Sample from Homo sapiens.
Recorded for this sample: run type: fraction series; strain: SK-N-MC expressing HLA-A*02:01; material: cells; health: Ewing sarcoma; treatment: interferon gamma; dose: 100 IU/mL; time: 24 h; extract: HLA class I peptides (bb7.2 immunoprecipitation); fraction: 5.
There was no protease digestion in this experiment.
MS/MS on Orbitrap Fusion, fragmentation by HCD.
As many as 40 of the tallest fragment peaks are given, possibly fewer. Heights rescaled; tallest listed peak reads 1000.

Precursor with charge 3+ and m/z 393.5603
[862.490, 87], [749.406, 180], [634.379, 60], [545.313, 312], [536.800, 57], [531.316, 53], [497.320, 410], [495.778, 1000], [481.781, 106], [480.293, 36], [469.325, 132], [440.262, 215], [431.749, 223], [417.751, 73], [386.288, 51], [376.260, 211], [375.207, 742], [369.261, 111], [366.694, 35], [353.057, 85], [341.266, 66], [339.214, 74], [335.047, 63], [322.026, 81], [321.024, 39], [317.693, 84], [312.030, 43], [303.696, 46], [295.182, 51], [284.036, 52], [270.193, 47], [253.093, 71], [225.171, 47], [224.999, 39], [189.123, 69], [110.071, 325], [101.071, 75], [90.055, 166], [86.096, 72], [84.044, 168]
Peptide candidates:
- RLVQHDLQVA [very strong, 99%]
Mods: none; Elemental formula: C51H87N17O15; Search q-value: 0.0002; Measured neutral mass: 1177.659 Da
Ions assigned:
| m/z | ion |
|---|---|
| 84.044 | imm Q-NH3 |
| 86.096 | imm L/I |
| 90.055 | y1 |
| 101.071 | imm Q |
| 110.071 | imm H |
| 189.123 | y2 |
| 253.093 | HD internal |
| 270.193 | b2 |
| 317.693 | b5++ |
| 341.266 | a3 |
| 366.694 | b6-NH3++ |
| 369.261 | b3 |
| 375.207 | b6++ |
| 431.749 | b7++ |
| 469.325 | a4 |
| 480.293 | b4-NH3 |
| 495.778 | b8++ |
| 497.320 | b4 |
| 536.800 | b9-NH3++ |
| 545.313 | b9++ |
| 634.379 | b5 |
| 749.406 | b6 |
| 862.490 | b7 |